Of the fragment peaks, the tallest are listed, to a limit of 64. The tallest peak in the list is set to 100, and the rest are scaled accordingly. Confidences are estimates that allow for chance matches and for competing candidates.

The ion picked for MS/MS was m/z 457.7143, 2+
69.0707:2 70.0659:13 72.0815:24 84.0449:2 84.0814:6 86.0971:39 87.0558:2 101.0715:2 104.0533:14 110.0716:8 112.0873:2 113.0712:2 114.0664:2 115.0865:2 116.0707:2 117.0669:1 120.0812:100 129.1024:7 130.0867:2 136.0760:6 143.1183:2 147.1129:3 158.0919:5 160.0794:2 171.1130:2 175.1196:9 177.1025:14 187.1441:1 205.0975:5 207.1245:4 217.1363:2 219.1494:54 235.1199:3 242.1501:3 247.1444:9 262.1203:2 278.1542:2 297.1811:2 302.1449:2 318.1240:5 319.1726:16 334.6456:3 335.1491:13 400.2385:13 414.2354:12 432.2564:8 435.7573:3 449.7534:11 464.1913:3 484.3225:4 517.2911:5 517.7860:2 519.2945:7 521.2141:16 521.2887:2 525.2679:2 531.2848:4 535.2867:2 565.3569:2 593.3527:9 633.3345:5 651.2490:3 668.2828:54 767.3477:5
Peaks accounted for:
175.1196 → y1
335.1491 → y2
464.1913 → y3
521.2141 → y4
668.2828 → y5
334.6456 → y5++
767.3477 → y6
247.1444 → b2
158.0919 → y1-NH3
318.1240 → y2-NH3
651.2490 → y5-NH3
219.1494 → a2
177.1025 → int FG-CO
205.0975 → int FG
72.0815 → V immonium
84.0449 → E-H2O immonium
112.0873 → R-NH3 immonium
120.0812 → F immonium
Match: FVFGEC[Carbamidomethyl]R (prob. 99%)
Mods: carbamidomethylation on C6; Precursor error: +2.6 ppm; Matched intensity: 57%; Cleavages seen: 6 of 6; Organism: Anaerostipes caccae; Precursor neutral mass: 913.414 Da; Order not fixed by the main ion series: none

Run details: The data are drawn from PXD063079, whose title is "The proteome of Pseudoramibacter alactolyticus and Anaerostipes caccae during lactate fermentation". Species in the dataset: Anaerostipes caccae and Pseudoramibacter alactolyticus. Sample details: material: cells; time: mid-exponential phase. Enzyme used for proteolysis: trypsin. The fragmentation method was HCD, and the measurements were made on Q Exactive.